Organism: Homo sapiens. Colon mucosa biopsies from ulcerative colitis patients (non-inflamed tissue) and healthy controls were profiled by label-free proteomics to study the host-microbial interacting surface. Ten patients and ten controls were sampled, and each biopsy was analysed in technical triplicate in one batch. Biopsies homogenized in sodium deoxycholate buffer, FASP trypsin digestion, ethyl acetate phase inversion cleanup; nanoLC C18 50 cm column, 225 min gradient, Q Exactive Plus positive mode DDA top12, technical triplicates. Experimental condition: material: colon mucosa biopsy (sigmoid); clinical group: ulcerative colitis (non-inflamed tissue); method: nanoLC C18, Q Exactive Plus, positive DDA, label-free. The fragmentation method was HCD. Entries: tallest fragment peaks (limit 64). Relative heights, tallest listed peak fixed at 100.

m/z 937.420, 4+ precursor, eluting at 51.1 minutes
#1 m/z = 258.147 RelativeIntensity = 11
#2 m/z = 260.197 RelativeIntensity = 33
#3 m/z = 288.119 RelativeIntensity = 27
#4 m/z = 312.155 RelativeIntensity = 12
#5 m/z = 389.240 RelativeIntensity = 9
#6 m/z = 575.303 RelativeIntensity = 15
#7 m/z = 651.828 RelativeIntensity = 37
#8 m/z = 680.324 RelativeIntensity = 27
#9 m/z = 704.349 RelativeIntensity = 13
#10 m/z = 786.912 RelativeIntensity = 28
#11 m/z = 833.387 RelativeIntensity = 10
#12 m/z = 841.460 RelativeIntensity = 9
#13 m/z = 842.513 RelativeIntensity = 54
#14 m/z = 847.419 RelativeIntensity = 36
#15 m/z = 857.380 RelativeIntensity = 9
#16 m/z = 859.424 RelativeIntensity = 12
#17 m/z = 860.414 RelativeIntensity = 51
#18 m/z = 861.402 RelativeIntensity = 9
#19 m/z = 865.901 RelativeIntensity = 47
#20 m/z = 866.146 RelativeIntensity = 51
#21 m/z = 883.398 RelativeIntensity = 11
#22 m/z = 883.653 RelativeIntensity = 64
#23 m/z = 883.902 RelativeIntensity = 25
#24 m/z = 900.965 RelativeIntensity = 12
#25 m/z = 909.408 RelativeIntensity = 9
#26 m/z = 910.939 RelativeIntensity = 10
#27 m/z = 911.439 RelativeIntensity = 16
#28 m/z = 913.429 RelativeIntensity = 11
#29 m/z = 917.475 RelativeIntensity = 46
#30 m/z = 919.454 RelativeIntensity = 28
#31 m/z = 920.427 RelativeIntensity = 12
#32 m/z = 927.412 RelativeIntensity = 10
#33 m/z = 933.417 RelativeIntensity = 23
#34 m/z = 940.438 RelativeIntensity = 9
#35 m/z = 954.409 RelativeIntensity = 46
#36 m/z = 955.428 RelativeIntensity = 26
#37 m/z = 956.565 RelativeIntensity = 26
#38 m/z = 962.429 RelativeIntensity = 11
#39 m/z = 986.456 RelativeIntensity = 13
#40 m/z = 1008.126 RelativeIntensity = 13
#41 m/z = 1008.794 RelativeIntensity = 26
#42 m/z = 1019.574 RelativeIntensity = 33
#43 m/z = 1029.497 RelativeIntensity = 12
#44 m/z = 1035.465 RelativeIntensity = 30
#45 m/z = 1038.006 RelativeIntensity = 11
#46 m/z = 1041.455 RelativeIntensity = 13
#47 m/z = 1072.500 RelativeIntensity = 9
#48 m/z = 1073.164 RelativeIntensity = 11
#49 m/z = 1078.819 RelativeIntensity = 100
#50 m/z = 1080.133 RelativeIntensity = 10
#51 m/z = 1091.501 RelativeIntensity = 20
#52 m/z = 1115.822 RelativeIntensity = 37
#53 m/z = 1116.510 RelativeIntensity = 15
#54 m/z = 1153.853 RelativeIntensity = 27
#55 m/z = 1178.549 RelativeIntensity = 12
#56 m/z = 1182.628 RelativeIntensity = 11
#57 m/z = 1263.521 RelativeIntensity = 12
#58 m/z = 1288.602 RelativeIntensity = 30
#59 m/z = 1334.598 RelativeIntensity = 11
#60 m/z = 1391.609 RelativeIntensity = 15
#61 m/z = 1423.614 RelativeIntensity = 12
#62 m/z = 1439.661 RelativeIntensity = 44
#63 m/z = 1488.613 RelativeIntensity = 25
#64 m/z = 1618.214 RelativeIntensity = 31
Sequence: TDAPQPDVKEEEEEKEEEKDKGDEEEEGEEKL, 0.90
PTMs: none; Molecular formula: C153H240N38O71; Cleavages seen: 12 of 31; Taxon: Homo sapiens; Neutral mass: 3745.651 Da
Fragment assignments:
  1078.819 y27+++
  260.197 y2+
  288.119 b3+
  1153.853 y29+++
  1488.613 y13-H2O+
  1391.609 y12+
  575.303 y5+
  1008.126 y25+++
  704.349 y6+
  1263.521 y11+
  312.155 PDV internal
  962.429 y8+
  883.398 y30++++
  833.387 y7+
  389.240 y3+